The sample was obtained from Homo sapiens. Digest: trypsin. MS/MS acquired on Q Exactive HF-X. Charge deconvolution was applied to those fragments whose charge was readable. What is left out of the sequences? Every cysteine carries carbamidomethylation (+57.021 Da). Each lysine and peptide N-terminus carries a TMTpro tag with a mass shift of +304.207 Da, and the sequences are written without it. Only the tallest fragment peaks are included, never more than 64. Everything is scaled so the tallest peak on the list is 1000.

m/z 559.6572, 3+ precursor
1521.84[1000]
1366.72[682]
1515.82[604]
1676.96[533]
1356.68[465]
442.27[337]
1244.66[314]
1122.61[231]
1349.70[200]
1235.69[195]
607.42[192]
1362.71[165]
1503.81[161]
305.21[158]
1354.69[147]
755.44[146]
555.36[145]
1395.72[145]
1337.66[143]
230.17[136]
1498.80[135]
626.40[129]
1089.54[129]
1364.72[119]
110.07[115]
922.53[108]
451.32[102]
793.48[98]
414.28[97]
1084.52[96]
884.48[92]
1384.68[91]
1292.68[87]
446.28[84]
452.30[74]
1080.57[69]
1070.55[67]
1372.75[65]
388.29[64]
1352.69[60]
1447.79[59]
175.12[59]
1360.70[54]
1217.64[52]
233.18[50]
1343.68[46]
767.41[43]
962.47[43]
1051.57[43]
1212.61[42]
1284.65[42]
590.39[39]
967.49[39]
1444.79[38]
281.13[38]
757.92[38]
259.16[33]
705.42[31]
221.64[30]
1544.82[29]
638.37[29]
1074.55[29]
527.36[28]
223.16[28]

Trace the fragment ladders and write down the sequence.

Precursor neutral mass is 1675.950 Da (m/z 559.6572, charge state 3+).

y series (read from the C-terminus; start 19.018, water plus a proton):
y1 451.32: +432.30 = K(+304.21)
y2 607.42: +156.10 = R
y? 793.48: +186.06 = perhaps W, or A + D, or E + G (order unknown)
y? 922.53: +129.05 = E
y? 1051.57: +129.04 = E
y? 1122.61: +71.04 = A
y? 1235.69: +113.08 = L/I
Delta (MH+ - last y): 441.27 = H with the terminal +304.21

b series from the N-terminal end, starting value H+ (1.007):
b1 442.27: +441.26 = H with the terminal +304.21
b2 555.36: +113.09 = L/I
b3 626.40: +71.04 = A
b4 755.44: +129.04 = E
b5 884.48: +129.04 = E
b? 1070.55: +186.07 = perhaps W, or A + D, or E + G (order unknown)
Gap between the last b ion and the whole peptide (MH+, less water): 588.40 = perhaps K(+304.21) + R (order unknown)

Combined: HLAEE(186.07 Da)RK. These steps give only the mass of each gap. L = Leu or Ile.

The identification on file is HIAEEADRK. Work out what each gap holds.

AD accounts for the 186.07 gap (calc. 186.064).
The peptide's calculated mass is 1675.950 Da.

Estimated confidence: 0.99
What each peak is: 110.07 Imm-H, 221.64 b1^2, 305.21 whole tag, 414.28 a1, 442.27 b1, 451.32 y1, 527.36 a2, 555.36 b2, 590.39 y2-NH3, 607.42 y2, 626.40 b3, 705.42 y3-NH3, 755.44 b4, 793.48 y4, 884.48 b5, 922.53 y5, 1051.57 y6, 1070.55 b7, 1122.61 y7, 1235.69 y8, 1676.96 prec